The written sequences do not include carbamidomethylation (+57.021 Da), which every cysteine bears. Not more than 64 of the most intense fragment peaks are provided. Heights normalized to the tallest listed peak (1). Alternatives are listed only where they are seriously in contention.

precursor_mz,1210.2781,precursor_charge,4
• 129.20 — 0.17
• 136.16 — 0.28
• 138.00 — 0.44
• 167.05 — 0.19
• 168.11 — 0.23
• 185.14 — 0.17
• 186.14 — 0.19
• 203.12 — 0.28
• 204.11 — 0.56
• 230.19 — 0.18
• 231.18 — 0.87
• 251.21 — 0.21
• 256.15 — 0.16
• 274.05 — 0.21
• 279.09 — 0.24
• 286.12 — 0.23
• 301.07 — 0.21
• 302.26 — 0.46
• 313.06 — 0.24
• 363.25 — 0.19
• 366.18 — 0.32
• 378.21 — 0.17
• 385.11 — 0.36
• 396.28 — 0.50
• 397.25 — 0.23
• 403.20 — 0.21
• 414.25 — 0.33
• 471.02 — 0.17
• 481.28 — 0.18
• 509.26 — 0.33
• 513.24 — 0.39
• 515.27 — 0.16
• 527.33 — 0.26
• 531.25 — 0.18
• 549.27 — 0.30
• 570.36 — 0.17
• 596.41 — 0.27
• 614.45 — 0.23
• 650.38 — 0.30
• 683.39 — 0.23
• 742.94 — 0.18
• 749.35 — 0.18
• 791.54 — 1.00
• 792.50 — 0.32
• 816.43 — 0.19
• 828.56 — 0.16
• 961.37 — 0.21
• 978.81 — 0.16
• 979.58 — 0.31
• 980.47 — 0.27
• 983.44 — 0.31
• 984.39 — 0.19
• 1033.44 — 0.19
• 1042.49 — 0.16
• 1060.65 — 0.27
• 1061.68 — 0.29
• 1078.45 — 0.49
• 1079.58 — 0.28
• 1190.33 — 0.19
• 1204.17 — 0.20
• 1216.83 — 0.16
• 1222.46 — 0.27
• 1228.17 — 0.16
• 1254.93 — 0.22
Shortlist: none found

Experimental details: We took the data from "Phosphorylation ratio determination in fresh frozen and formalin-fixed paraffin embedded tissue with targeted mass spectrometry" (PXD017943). Organism: Homo sapiens. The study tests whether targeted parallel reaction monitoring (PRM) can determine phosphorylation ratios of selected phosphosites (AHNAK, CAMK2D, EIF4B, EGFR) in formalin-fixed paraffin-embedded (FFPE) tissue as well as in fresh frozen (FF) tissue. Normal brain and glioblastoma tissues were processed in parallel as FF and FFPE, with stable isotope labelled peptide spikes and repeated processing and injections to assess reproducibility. Recorded for this sample: material: fresh frozen brain tissue; clinical group: normal brain. Analysis was carried out on Orbitrap Fusion Lumos. Low-resolution MS/MS; allow 0.5 m/z on fragment masses.